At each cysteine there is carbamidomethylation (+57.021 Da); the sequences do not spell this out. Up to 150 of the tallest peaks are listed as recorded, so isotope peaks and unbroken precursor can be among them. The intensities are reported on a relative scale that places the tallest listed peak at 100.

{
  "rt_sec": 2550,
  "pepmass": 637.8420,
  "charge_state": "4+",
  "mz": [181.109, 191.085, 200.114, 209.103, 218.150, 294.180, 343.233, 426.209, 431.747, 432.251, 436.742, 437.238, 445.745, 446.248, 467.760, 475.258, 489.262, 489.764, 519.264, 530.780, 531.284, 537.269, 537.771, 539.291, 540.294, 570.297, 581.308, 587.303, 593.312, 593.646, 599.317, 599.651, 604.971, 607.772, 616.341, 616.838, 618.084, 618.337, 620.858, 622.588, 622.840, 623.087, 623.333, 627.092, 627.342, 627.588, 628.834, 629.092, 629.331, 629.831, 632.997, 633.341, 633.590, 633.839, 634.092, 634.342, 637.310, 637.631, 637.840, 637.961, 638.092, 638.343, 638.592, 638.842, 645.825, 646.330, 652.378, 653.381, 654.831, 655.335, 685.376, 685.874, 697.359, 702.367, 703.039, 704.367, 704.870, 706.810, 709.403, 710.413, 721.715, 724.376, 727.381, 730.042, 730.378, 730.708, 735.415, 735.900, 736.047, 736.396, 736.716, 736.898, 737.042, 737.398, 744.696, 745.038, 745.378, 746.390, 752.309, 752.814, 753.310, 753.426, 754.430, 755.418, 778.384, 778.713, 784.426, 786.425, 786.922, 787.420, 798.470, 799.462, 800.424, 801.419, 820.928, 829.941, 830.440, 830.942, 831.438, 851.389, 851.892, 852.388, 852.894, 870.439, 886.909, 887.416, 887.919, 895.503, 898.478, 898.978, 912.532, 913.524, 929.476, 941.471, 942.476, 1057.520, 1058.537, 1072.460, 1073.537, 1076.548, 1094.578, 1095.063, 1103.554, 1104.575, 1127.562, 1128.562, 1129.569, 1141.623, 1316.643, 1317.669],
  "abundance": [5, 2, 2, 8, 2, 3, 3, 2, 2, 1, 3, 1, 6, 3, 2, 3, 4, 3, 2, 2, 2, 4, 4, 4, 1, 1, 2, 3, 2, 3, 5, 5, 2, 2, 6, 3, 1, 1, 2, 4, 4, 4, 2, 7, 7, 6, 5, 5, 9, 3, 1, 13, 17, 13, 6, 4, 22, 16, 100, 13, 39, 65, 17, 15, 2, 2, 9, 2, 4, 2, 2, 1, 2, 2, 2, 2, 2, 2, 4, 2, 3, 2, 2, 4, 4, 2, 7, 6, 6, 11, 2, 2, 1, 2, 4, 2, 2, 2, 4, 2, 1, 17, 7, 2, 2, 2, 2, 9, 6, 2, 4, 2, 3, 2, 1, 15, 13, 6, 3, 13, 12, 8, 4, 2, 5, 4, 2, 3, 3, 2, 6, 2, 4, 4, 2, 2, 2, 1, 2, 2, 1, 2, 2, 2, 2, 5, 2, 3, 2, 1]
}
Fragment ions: y3 +PVK at 343.233; y8 at 912.532; y10 +TQ at 1141.623; y11++ +V at 620.858; y12++ +E at 685.376; y13++ +T at 735.900; y14++ +T at 786.425; y15++ +S at 829.941; y16++ +H at 898.478; y16+++ at 599.317; y17+++ +T at 632.997; b1 +[Carbamyl]-R at 200.114; b3 +PE at 426.209; b4 +L at 539.291; b5 +L at 652.378; b6 +T at 753.426; b7++ +H at 445.745; b8++ +S at 489.262; b11++ +TTE at 654.831; b12++ +V at 704.367; b18+++ at 702.367; b19++ +T at 1103.554; b19+++ at 736.047; y8-NH3 at 895.503; y13-NH3++ at 727.381; y15-H2O++ at 820.928; b6-H2O at 735.415; b6-NH3 at 736.396; b7-H2O++ at 436.742; b9-H2O++ at 530.780; b10-H2O++ at 581.308; b11-H2O++ at 645.825; b19-NH3++ at 1095.063; p-H2O++++ at 633.341; p-NH3++++ at 633.590; p++++ at 637.840; int(PRTNT) at 570.297; b7++ isotope at 446.248; b8++ isotope at 489.764; b9-H2O++ isotope at 531.284; b4 isotope at 540.294; y16+++ isotope at 599.651; p-NH3++++ isotope at 633.839; p-NH3++++ 2nd isotope at 634.092; p-NH3++++ 3rd isotope at 634.342; p++++ isotope at 638.092; p++++ 2nd isotope at 638.343; p++++ 3rd isotope at 638.592; b11-H2O++ isotope at 646.330; b5 isotope at 653.381; b11++ isotope at 655.335; y12++ isotope at 685.874; b12++ isotope at 704.870; b6 isotope at 754.430; y14++ isotope at 786.922; y14++ 2nd isotope at 787.420; y15++ isotope at 830.440; y15++ 2nd isotope at 830.942; y15++ 3rd isotope at 831.438; y16++ isotope at 898.978
Leading candidate: [Carbamyl]-RPELLTHSTTEVTQPRTNTPVK, 99%
Molecular formula: C108H182N34O37
Calculated monoisotopic mass: 2547.3405 Da
Intensity explained: 59%
Precursor neutral mass: 2547.339 Da
Residues whose order the peaks leave open: P2-E3, T13-Q14, P15-N18, P20-K22

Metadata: The sample was taken from Homo sapiens. The sample: strain: U2OS; treatment: untreated; time: 0 h; extract: His10-SUMO-2 conjugate purification (denaturing). The protein sample was treated with trypsin for digestion. The technique used to fragment the peptides was HCD.